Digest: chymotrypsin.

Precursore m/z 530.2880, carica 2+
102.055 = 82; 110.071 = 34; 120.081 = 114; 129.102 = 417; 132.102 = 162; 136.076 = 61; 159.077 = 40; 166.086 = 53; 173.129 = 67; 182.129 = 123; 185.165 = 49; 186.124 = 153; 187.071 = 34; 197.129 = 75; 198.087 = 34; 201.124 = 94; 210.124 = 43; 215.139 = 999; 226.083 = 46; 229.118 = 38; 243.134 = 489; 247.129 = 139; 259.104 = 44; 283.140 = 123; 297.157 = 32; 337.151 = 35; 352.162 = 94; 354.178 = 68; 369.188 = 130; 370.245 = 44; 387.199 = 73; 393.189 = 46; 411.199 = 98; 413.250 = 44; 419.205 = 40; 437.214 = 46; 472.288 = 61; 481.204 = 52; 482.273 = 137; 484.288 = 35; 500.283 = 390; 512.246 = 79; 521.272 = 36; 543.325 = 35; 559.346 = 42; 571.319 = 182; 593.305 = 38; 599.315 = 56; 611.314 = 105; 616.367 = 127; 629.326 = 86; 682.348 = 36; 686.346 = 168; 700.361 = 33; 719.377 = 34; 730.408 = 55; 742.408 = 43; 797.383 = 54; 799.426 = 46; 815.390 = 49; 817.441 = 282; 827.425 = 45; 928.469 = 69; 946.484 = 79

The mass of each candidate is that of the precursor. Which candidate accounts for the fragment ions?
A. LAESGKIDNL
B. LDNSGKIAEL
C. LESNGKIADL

C (LESNGKIADL). b and y ions matched to peaks: 3 for A, 5 for B and 11 for C.

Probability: 99%
Peaks accounted for: y1 132.102; y2 247.129; y5 559.346; y6 616.367; y7 730.408; y8 817.441; y9 946.484; b2 243.134; b6 629.326; b7 742.408; b9 928.469; y2-H2O 229.118; y8-H2O 799.426; b6-H2O 611.314; a2 215.139; internal AD-CO 159.077; internal GK 186.124; internal AD 187.071; internal SNG 259.104; internal GKIA 370.245; internal SNGK 387.199; internal NGKI 413.250; imm. E 102.055